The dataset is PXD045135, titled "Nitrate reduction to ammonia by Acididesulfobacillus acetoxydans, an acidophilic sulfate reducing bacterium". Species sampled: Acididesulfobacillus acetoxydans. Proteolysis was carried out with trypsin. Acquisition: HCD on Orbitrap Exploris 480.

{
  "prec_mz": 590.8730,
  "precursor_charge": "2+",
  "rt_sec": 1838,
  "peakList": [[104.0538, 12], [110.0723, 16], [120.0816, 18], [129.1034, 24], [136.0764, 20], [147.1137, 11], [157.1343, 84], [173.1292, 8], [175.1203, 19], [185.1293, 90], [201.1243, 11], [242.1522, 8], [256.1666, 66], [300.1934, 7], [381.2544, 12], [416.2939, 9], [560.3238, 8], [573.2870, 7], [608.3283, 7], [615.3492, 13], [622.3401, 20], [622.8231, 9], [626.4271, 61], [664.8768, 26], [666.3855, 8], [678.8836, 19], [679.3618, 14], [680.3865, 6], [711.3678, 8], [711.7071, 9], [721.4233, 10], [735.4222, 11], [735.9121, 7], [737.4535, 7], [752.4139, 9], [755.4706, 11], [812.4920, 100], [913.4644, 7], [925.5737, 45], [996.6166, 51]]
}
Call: ALALGEPLGLVK (confidence 99%)
PTMs: none | Precursor mass error: +7.4 ppm | Backbone bonds with an ion: 7 of 11 | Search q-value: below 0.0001 | Order not fixed by the main ion series: A1-L2, P7-L8, G9-V11
Peak labels:
- 147.1137: y1
- 416.2939: y4
- 626.4271: y6
- 755.4706: y7
- 812.4920: y8
- 925.5737: y9
- 996.6166: y10
- 185.1293: b2
- 256.1666: b3
- 129.1034: y1-H2O
- 737.4535: y7-H2O
- 157.1343: a2
- 242.1522: internal ALG
- 381.2544: internal PLGL